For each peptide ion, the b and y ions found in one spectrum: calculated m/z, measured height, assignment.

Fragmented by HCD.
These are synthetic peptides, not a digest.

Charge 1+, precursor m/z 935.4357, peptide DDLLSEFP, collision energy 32
116.071 12 y1
231.061 13 b2
263.139 19 y2
344.145 100 b3
457.229 25 b4
544.261 9 b5
673.304 6 b6

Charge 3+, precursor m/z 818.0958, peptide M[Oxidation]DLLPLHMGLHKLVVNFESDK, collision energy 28
147.113 6 y1
263.070 26 b2
349.172 4 y3
376.154 55 b3
478.214 1 y4
489.238 14 b4
589.824 2 y10^2+
658.354 2 y11^2+
701.870 7 b12^2+
758.412 8 b13^2+
808.927 13 y14^2+
836.433 2 b7
838.394 7 y7
877.456 9 y15^2+
914.502 6 b16^2+
933.998 3 y16^2+
937.463 6 y8
967.474 2 b8
982.525 100 y17^2+
1039.067 20 y18^2+
1050.547 11 y9
1052.558 4 b18^2+
1095.609 9 y19^2+
1153.587 7 b20^2+
1178.642 6 y10

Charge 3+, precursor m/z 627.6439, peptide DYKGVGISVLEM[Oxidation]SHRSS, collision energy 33
106.050 13 y1
193.082 5 y2
243.625 10 y4^2+
279.098 12 b2
282.145 1 b5^2+
287.141 10 y5^2+
349.183 59 y3
360.658 26 y6^2+
367.198 2 b7^2+
407.193 10 b3
410.714 16 b8^2+
425.180 24 y7^2+
460.248 4 b9^2+
464.214 33 b4
481.722 53 y8^2+
486.242 46 y4
516.790 5 b10^2+
531.256 19 y9^2+
563.282 28 b5
573.274 75 y5
574.772 41 y10^2+
620.304 26 b6
631.314 12 y11^2+
659.825 55 y12^2+
698.345 2 b13^2+
709.359 17 y13^2+
720.309 59 y6
733.388 29 b7
737.870 100 y14^2+
801.917 39 y15^2+
820.420 36 b8
849.352 81 y7
919.488 26 b9
962.436 59 y8
1032.572 6 b10
1061.504 14 y9
1148.536 26 y10
1161.615 2 b11